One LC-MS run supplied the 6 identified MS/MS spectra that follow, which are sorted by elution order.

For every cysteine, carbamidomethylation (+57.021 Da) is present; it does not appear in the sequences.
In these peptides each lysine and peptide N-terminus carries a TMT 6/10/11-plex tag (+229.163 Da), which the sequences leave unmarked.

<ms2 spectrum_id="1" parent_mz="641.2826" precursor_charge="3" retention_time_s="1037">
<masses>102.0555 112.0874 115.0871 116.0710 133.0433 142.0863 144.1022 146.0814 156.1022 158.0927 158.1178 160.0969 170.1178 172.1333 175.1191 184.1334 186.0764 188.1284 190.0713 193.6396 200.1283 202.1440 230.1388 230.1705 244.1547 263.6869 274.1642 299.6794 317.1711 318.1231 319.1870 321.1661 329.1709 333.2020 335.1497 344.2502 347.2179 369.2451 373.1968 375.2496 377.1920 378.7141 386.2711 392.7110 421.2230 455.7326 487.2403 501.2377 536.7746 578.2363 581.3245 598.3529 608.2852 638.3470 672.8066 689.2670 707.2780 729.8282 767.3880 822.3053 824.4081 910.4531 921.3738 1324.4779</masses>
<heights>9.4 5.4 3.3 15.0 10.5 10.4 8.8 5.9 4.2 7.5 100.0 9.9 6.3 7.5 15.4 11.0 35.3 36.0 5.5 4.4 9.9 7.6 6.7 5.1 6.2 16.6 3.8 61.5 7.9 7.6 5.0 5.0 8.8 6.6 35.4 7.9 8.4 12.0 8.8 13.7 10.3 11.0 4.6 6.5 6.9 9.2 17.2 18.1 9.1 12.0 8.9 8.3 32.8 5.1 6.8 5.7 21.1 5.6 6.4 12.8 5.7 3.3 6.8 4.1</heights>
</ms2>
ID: RPDGEGCVDENECR
Match probability: 0.99
Next best: nothing close
Elemental formula: C71[13C]4H121N24[15N]O30S2; Explained intensity: 43%; Precursor neutral mass: 1920.826 Da
Interpreted peaks: 102.0555 immonium E, 112.0874 immonium R-NH3, 133.0433 immonium C(cam), 158.0927 y1-NH3+, 175.1191 y1+, 193.6396 b1++, 230.1705 cleaved tag, 299.6794 b3++, 318.1231 y2-NH3+, 319.1870 b4-H2O++, 335.1497 y2+, 386.2711 b1+, 392.7110 b5++, 421.2230 b6++, 501.2377 b7++, 578.2363 y4+, 581.3245 b3-NH3+, 598.3529 b3+, 608.2852 b9++, 638.3470 b4-NH3+, 672.8066 b10++, 689.2670 y5-H2O+, 707.2780 y5+, 729.8282 b11++, 767.3880 b5-NH3+, 822.3053 y6+, 824.4081 b6-NH3+, 921.3738 y7+

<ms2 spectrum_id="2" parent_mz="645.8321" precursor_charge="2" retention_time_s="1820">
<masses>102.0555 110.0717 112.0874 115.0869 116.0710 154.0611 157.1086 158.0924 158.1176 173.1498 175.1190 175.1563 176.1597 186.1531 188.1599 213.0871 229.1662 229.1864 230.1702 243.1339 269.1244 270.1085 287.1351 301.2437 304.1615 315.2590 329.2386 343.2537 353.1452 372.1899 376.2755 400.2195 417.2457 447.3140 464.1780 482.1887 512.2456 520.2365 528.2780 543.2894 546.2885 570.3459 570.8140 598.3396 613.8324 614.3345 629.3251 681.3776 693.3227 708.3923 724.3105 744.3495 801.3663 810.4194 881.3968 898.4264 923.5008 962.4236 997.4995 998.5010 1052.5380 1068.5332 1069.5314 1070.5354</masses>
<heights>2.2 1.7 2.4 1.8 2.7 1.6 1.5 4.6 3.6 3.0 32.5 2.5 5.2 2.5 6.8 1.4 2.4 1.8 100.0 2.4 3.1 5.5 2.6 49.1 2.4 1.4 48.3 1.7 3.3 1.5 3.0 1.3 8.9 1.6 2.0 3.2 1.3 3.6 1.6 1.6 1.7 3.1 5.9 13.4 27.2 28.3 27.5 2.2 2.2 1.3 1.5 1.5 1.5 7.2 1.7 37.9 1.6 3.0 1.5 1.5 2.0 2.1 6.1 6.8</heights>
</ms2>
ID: VPGDM[+15.9949]EIER
Match probability: 0.99
Next best: nothing close
Elemental formula: C51[13C]4H92N13[15N]O19S; Explained intensity: 81%; Precursor neutral mass: 1289.650 Da
Interpreted peaks: 102.0555 immonium E, 112.0874 immonium R-NH3, 157.1086 y1-H2O+, 158.0924 y1-NH3+, 175.1190 y1+, 230.1702 cleaved tag, 270.1085 int PGD, 287.1351 y2-NH3+, 301.2437 a1+, 304.1615 y2+, 329.2386 b1+, 400.2195 y3-NH3+, 417.2457 y3+, 528.2780 y4-H2O+, 546.2885 y4+, 570.3459 a4+, 598.3396 b4+, 613.8324 precursor-CH4SO++, 614.3345 precursor-CH4SO++ M+1, 629.3251 y5-CH4SO+, 681.3776 b5-CH4SO+, 693.3227 y5+, 744.3495 y6-CH4SO+, 810.4194 b6-CH4SO+, 898.4264 y8-CH4SO+, 923.5008 b7-CH4SO+, 962.4236 y8+

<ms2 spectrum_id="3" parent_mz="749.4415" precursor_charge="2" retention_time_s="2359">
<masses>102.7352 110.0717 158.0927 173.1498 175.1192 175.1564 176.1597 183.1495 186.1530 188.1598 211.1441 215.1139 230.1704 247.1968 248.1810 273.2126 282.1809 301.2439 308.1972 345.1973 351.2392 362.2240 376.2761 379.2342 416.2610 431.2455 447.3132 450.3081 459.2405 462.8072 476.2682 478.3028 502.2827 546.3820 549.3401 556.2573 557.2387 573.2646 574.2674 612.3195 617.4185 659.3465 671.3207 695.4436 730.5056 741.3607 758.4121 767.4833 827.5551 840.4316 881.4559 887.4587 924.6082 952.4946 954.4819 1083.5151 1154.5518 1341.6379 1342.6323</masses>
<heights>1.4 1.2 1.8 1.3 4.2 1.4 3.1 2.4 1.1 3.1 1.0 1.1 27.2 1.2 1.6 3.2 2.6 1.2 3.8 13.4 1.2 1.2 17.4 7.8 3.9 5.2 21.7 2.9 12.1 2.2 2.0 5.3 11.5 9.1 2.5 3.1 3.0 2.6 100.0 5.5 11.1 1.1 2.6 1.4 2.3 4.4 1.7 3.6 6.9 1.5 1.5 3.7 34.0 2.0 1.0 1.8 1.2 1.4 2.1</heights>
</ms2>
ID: DNDPPIAVAK
Match probability: 0.99
Next best: nothing close
Elemental formula: C61[13C]8H114N14[15N]2O20; Explained intensity: 78%; Precursor neutral mass: 1496.868 Da
Interpreted peaks: 183.1495 int PI-CO, 211.1441 int PI, 230.1704 cleaved tag, 282.1809 int PIA, 308.1972 int PPI, 345.1973 b1+, 376.2761 y1+, 379.2342 int PPIA, 431.2455 a2+, 447.3132 y2+, 459.2405 b2+, 462.8072 y7++, 478.3028 int PPIAV, 546.3820 y3+, 549.3401 int PPIAVA, 556.2573 b3-H2O+, 557.2387 b3-NH3+, 574.2674 b3+, 617.4185 y4+, 671.3207 b4+, 730.5056 y5+, 827.5551 y6+, 881.4559 b6+, 924.6082 y7+, 952.4946 b7+

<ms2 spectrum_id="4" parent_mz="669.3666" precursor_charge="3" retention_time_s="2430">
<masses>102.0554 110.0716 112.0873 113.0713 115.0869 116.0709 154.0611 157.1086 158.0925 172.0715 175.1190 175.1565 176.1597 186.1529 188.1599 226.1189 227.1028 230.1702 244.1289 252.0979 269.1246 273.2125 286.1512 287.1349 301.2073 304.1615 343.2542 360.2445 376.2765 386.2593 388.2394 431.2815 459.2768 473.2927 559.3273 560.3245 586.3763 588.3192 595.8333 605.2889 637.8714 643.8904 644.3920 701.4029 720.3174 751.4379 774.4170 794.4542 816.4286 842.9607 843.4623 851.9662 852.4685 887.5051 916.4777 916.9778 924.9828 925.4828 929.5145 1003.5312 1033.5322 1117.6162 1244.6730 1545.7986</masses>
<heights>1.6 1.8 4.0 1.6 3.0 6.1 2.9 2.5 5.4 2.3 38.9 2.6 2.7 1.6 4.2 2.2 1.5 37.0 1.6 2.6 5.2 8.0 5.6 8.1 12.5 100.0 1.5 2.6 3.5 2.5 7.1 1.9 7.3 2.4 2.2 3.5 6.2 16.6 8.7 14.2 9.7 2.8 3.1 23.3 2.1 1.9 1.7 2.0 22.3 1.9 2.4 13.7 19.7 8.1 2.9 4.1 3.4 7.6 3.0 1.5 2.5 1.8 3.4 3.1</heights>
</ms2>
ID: ASAELDIKDVSDER
Match probability: 0.99
Next best: nothing close
Elemental formula: C79[13C]8H146N20[15N]2O31; Explained intensity: 79%; Precursor neutral mass: 2005.078 Da
Interpreted peaks: 102.0554 immonium E, 112.0873 immonium R-NH3, 157.1086 y1-H2O+, 158.0925 y1-NH3+, 175.1190 y1+, 230.1702 cleaved tag, 273.2125 a1+, 286.1512 y2-H2O+, 287.1349 y2-NH3+, 301.2073 b1+, 304.1615 y2+, 360.2445 a2+, 388.2394 b2+, 431.2815 a3+, 459.2768 b3+, 473.2927 int KD, 560.3245 a4+, 586.3763 int DIK, 588.3192 b4+, 595.8333 y8++, 605.2889 y5+, 643.8904 b8++, 644.3920 b8++ M+1, 701.4029 b5+, 720.3174 y6+, 774.4170 y11++, 794.4542 b11++, 816.4286 b6+, 842.9607 b12-H2O++, 843.4623 b12-H2O++ M+1, 851.9662 b12++, 852.4685 b12++ M+1, 929.5145 b7+

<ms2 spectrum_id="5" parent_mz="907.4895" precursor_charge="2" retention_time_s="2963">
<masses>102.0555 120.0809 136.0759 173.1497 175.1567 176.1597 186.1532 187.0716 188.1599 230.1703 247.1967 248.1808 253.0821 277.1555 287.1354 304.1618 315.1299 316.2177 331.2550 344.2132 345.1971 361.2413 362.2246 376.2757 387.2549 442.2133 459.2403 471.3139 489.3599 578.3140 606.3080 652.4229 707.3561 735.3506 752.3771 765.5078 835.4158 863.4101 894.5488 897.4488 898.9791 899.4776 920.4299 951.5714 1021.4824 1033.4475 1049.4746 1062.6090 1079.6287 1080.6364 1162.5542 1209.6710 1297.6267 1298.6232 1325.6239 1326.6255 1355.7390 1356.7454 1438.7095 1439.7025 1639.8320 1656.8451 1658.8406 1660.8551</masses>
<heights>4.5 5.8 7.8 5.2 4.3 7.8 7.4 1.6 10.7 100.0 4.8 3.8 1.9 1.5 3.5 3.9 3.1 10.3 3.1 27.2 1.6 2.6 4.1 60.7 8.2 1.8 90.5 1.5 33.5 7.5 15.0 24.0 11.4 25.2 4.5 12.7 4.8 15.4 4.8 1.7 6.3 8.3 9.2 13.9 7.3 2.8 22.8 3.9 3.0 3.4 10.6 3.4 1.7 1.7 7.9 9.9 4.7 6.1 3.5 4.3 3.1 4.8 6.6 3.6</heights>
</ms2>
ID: NDFEQGELYLK
Match probability: 0.99
Next best: nothing close
Elemental formula: C77[13C]8H130N16[15N]2O25; Explained intensity: 85%; Precursor neutral mass: 1812.964 Da
Interpreted peaks: 102.0555 immonium E, 120.0809 immonium F, 136.0759 immonium Y, 187.0716 int GE, 230.1703 cleaved tag, 277.1555 int LY, 315.1299 int EQG, 316.2177 a1+, 344.2132 b1+, 376.2757 y1+, 442.2133 b2-NH3+, 459.2403 b2+, 489.3599 y2+, 578.3140 a3+, 606.3080 b3+, 652.4229 y3+, 707.3561 a4+, 735.3506 b4+, 765.5078 y4+, 835.4158 a5+, 863.4101 b5+, 894.5488 y5+, 898.9791 precursor-NH3++, 899.4776 precursor-NH3++ M+1, 920.4299 b6+, 951.5714 y6+, 1021.4824 a7+, 1049.4746 b7+, 1062.6090 y7-NH3+, 1079.6287 y7+, 1080.6364 y7+ M+1, 1162.5542 b8+, 1297.6267 a9+, 1298.6232 a9+ M+1, 1325.6239 b9+, 1326.6255 b9+ M+1, 1355.7390 y9+, 1356.7454 y9+ M+1, 1438.7095 b10+, 1439.7025 b10+ M+1

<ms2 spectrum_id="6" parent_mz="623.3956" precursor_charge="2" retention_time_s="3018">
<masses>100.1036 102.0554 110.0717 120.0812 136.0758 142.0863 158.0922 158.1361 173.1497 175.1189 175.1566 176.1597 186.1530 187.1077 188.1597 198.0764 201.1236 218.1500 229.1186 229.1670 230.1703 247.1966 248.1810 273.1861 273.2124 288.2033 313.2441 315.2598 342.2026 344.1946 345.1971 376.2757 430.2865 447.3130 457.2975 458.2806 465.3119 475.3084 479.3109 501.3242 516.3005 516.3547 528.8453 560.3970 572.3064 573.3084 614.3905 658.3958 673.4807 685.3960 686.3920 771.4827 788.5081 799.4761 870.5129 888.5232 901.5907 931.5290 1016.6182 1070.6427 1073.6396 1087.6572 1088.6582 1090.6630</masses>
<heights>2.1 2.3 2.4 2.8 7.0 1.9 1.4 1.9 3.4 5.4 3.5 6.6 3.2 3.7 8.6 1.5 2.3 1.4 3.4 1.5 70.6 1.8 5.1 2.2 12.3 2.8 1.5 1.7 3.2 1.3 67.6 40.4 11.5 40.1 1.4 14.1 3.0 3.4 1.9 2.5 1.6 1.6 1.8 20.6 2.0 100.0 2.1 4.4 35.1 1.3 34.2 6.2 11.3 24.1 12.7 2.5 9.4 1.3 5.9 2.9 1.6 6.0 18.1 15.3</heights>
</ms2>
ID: DIDLLAK
Match probability: 0.99
Next best: nothing close
Elemental formula: C51[13C]8H102N10[15N]2O16; Explained intensity: 76%; Precursor neutral mass: 1244.777 Da
Interpreted peaks: 201.1236 int ID-CO, 229.1186 int ID, 230.1703 cleaved tag, 342.2026 int IDL, 345.1971 b1+, 376.2757 y1+, 430.2865 a2+, 447.3130 y2+, 458.2806 b2+, 560.3970 y3+, 573.3084 b3+, 614.3905 precursor-H2O++, 658.3958 a4+, 673.4807 y4+, 686.3920 b4+, 771.4827 y5-NH3+, 788.5081 y5+, 799.4761 b5+, 870.5129 b6+, 901.5907 y6+

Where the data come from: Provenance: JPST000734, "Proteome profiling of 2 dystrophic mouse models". The sample material stems from Mus musculus. Muscle cryosections lysed in SDS, filter-aided digestion with trypsin, TMT10plex labelling, IPG-IEF pH 3.7-4.9 peptide fractionation; nanoLC C18 with DMSO/formic acid gradient, Q Exactive data-dependent top-5 HCD. The sample: strain: C57BL/6 background; material: tibialis anterior muscle; health: mixed: healthy and Duchenne muscular dystrophy models; time: 16 weeks of age; multiplexed genotypes: wild type, mdx, mdx52 (3 mice each); fraction: IEF fraction 25. The digestion used trypsin. How were the spectra acquired? On Q Exactive, using HCD.